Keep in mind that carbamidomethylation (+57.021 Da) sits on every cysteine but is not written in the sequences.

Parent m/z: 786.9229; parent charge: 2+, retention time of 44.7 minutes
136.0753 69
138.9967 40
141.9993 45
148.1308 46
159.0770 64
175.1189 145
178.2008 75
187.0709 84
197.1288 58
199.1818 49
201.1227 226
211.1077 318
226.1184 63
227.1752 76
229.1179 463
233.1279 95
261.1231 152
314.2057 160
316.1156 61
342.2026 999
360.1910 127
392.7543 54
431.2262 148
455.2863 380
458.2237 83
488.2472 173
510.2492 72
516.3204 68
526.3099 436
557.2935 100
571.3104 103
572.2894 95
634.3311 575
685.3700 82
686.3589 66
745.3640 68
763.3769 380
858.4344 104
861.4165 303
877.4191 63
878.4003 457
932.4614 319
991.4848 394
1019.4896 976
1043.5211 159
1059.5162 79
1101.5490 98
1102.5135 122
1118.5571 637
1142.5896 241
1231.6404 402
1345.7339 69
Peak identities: {"y1 +R": 175.12, "y4 +HTI": 526.31, "y7 +GYD": 861.42, "y8 +A": 932.46, "y9 +S": 1019.49, "y9++": 510.25, "y10 +V": 1118.56, "y11 +L": 1231.64, "b2 +[Acetyl]-SV": 229.12, "b3 +I": 342.20, "b4 +L": 455.29, "y8-NH3++": 458.22, "b2-H2O": 211.11, "a2": 201.12, "a3": 314.21, "int SA": 159.08, "int IL-CO": 199.18, "int IL": 227.18, "immonium Y": 136.08}
Putative IDs:
1) [Acetyl]-SVILVSAGYDHTIR (prob. 99%)
Modified residues: acetylation on the N-terminus | Elemental formula: C70H113N19O22 | Monoisotopic mass: 1571.8308 Da | Precursor mass error: +0.3 ppm | Backbone bonds with an ion: 8 of 13 | Taxon: Saccharomyces cerevisiae | Order not fixed by the main ion series: S1-V2, G8-D10, H11-I13

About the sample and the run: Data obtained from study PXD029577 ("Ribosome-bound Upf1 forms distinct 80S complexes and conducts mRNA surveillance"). Sample organism: Saccharomyces cerevisiae. The sample: method: Orbitrap Fusion Lumos, C-terminal FLAG tag dataset. enzyme=trypsin.